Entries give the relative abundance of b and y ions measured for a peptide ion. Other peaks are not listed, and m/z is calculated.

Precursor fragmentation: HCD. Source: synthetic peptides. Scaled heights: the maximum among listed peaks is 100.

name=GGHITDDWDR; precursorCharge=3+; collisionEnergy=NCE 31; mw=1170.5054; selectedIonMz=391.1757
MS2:
(175.1190 77) <y1>
(238.6162 5) <y3++>
(252.1091 76) <b3>
(290.1459 100) <y2>
(291.1375 9) <b6++>
(365.1932 28) <b4>
(466.2408 20) <b5>
(476.2252 85) <y3>
(581.2678 18) <b6>
(591.2521 30) <y4>
(696.2947 24) <b7>
(706.2791 7) <y5>

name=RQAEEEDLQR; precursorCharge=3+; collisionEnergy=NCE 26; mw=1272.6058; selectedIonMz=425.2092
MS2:
(152.0924 1) <y2++>
(175.1190 23) <y1>
(178.6057 1) <b3++>
(208.6344 6) <y3++>
(243.1270 4) <b4++>
(266.1479 3) <y4++>
(285.1670 30) <b2>
(303.1775 56) <y2>
(307.6483 2) <b5++>
(330.6692 1) <y5++>
(356.2041 67) <b3>
(372.1696 1) <b6++>
(416.2616 55) <y3>
(429.6830 1) <b7++>
(485.2467 83) <b4>
(531.2885 100) <y4>
(614.2892 67) <b5>
(660.3311 44) <y5>
(743.3318 10) <b6>
(789.3737 19) <y6>
(858.3588 20) <b7>
(918.4163 1) <y7>
(971.4429 1) <b8>

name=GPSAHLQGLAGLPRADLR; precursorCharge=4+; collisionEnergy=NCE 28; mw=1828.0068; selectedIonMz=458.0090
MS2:
(155.0815 13) <b2>
(175.1190 5) <y1>
(242.1135 2) <b3>
(282.1505 1) <b6++>
(288.2030 100) <y2>
(346.1797 3) <b7++>
(361.2207 1) <y10+++>
(364.2141 5) <y6++>
(420.7561 2) <y7++>
(431.2325 1) <b9++>
(449.2669 18) <y8++>
(450.2096 3) <b5>
(474.2671 1) <y4>
(484.7854 38) <y9++>
(506.2951 33) <y14+++>
(529.9741 10) <y15+++>
(541.3275 7) <y10++>
(558.9848 80) <y16+++>
(563.2936 3) <b6>
(569.8382 50) <y11++>
(591.3357 4) <y17+++>
(633.8675 36) <y12++>
(690.4095 36) <y13++>
(727.4210 1) <y6>
(748.3737 6) <b8>
(758.9390 3) <y14++>
(794.4575 3) <y15++>
(861.4577 2) <b9>
(989.5163 1) <b11>

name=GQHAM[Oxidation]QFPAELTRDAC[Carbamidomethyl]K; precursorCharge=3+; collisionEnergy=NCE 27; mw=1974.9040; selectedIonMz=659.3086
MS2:
(147.1128 30) <y1>
(186.0873 16) <b2>
(307.1435 12) <y2>
(323.1462 43) <b3>
(335.1423 9) <b6++>
(378.1806 29) <y3>
(394.1833 37) <b4>
(408.6765 11) <b7++>
(432.2238 14) <y7++>
(457.2029 10) <b8++>
(492.7214 8) <b9++>
(493.2075 3) <y4>
(496.7451 5) <y8++>
(541.2188 9) <b5>
(557.2427 9) <b10++>
(580.7900 71) <y10++>
(649.3086 4) <y5>
(654.3243 33) <y11++>
(669.2773 16) <b6>
(718.3536 22) <y12++>
(742.3592 5) <b13++>
(750.3563 23) <y6>
(791.8713 58) <y13++>
(799.8726 33) <b14++>
(816.3458 32) <b7>
(827.3898 100) <y14++>
(835.3912 21) <b15++>
(863.4404 17) <y7>
(895.9193 59) <y15++>
(915.4065 24) <b16++>
(992.4830 20) <y8>
(1063.5200 14) <y9>
(1113.4781 7) <b10>
(1160.5729 53) <y10>
(1307.6412 4) <y11>

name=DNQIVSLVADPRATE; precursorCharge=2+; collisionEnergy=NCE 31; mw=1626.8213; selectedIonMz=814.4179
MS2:
(148.0604 1) <y1>
(230.0771 6) <b2>
(249.1081 1) <y2>
(320.1452 1) <y3>
(358.1357 37) <b3>
(471.2198 18) <b4>
(476.2463 1) <y4>
(486.2614 1) <y9++>
(570.2882 5) <b5>
(573.2991 100) <y5>
(657.3203 2) <b6>
(688.3260 3) <y6>
(759.3632 7) <y7>
(770.4043 1) <b7>
(858.4316 10) <y8>
(869.4727 1) <b8>
(940.5098 1) <b9>
(971.5156 4) <y9>
(1058.5476 16) <y10>
(1157.6161 13) <y11>
(1270.7002 3) <y12>
(1308.6907 1) <b12>
(1398.7587 1) <y13>

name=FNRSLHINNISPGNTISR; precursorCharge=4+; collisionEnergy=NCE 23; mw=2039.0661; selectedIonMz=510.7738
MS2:
(175.1190 1) <y1>
(238.6450 4) <y4++>
(262.1510 12) <y2>
(295.6665 1) <y5++>
(366.1931 4) <b9+++>
(372.7036 47) <y7++>
(375.2350 18) <y3>
(378.2010 3) <b6++>
(403.8878 1) <b10+++>
(416.2196 4) <y8++>
(418.2197 1) <b3>
(432.8984 22) <b11+++>
(465.2494 2) <b12+++>
(476.2827 14) <y4>
(491.7645 6) <b8++>
(548.7859 100) <b9++>
(555.9534 8) <b15+++>
(590.3256 10) <y5>
(605.3280 51) <b10++>
(618.3358 3) <b5>
(647.3471 13) <y6>
(648.8440 64) <b11++>
(725.8811 15) <b13++>
(744.3999 48) <y7>
(755.3947 2) <b6>
(782.9026 10) <b14++>
(831.4319 5) <y8>
(833.4265 3) <b15++>
(868.4788 3) <b7>

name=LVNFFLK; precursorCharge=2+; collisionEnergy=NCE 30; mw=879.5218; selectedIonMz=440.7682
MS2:
(147.1128 13) <y1>
(213.1598 23) <b2>
(260.1969 24) <y2>
(327.2027 4) <b3>
(384.2262 1) <y6++>
(407.2653 25) <y3>
(474.2711 2) <b4>
(554.3337 15) <y4>
(621.3395 2) <b5>
(668.3766 100) <y5>
(767.4450 40) <y6>

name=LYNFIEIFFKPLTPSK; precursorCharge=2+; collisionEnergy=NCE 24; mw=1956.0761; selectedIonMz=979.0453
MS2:
(147.1128 8) <y1>
(234.1448 3) <y2>
(277.1547 10) <b2>
(331.1976 92) <y3>
(391.1976 32) <b3>
(432.2453 17) <y4>
(538.2660 52) <b4>
(642.3821 72) <y6>
(651.3501 25) <b5>
(653.8739 4) <y11++>
(710.4160 8) <y12++>
(770.4771 39) <y7>
(780.3926 36) <b6>
(783.9501 22) <y13++>
(840.9716 65) <y14++>
(893.4767 34) <b7>
(905.9926 5) <b15++>
(917.5455 55) <y8>
(922.5033 24) <y15++>
(1040.5452 19) <b8>
(1064.6139 100) <y9>
(1177.6980 53) <y10>
(1187.6135 21) <b9>
(1306.7406 93) <y11>
(1315.7085 5) <b10>
(1419.8246 42) <y12>
(1525.8453 6) <b12>
(1566.8931 10) <y13>
(1626.8931 36) <b13>
(1680.9359 7) <y14>